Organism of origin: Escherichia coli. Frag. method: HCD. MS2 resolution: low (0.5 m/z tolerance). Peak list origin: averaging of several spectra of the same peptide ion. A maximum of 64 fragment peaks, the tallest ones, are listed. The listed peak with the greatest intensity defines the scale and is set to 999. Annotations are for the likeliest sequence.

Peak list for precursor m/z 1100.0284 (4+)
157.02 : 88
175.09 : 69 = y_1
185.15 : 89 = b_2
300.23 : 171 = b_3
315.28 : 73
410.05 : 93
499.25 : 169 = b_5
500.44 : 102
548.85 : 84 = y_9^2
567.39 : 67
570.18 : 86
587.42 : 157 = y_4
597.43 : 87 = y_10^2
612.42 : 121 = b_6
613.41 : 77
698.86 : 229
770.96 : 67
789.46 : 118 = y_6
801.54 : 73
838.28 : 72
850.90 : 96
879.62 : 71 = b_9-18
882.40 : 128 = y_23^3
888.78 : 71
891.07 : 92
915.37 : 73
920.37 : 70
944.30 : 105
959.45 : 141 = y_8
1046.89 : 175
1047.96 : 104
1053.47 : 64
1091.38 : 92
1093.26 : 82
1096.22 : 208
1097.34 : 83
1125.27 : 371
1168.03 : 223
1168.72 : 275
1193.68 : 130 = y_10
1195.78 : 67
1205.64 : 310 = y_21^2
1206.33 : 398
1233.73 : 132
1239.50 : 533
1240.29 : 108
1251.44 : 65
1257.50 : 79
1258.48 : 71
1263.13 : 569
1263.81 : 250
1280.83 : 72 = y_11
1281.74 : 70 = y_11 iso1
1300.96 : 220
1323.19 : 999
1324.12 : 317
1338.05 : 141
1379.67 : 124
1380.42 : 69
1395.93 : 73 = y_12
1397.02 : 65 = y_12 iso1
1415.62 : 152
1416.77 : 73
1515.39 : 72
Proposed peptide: AIDAQLATIESEQAQALPHNNDENELADDSPHGLSDIWLR - 0.90
Modifications: none | Chemical formula: C187H290N54O69 | Theoretical neutral mass: 4396.0844 Da | Intensity explained: 22% | Source protein: Inner membrane protein YccS (yccS, P75870) | Position in protein: 340-379